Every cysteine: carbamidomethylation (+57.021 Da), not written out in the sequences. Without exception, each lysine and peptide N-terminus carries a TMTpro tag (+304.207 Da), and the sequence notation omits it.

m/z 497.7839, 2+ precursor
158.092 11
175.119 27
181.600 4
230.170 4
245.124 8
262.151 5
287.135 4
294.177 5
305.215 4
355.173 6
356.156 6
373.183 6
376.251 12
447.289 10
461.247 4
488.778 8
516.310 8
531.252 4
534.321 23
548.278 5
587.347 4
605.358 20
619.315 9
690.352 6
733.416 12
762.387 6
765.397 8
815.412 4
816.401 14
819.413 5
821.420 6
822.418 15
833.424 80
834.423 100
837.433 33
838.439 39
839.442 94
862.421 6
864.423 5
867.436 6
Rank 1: AASAQSR (99%)
Mods: only the fixed ones | Mass error: +0.5 ppm | Matched intensity: 29% | Bonds covered: 6 of 6 | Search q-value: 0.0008 | Measured neutral mass: 993.553 Da
Labelled peaks:
y1: 175.119
y2: 262.151
y4: 461.247
y5: 548.278
y6: 619.315
b1: 376.251
b2: 447.289
b3: 534.321
b4: 605.358
b5: 733.416
y1-NH3: 158.092
y2-NH3: 245.124
y3-NH3: 373.183
y5-NH3: 531.252
b3-H2O: 516.310
b4-H2O: 587.347
precursor-H2O²⁺: 488.778
internal SAQ: 287.135
tag ion: 305.215

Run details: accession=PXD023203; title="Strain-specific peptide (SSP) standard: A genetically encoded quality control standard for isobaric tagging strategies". Taxon: Mus musculus. Conditions of this sample: material: liver; mixed channels: liver from 8 mouse strains (129S1/SvImJ, A/J, C57BL/6J, CAST/EiJ, NOD/ShiLtJ, NZO/HlLtJ, PWK/PhJ, WSB/EiJ). Proteins were cut into peptides with trypsin. Peptides were fragmented with HCD and the spectra were recorded on Orbitrap Eclipse.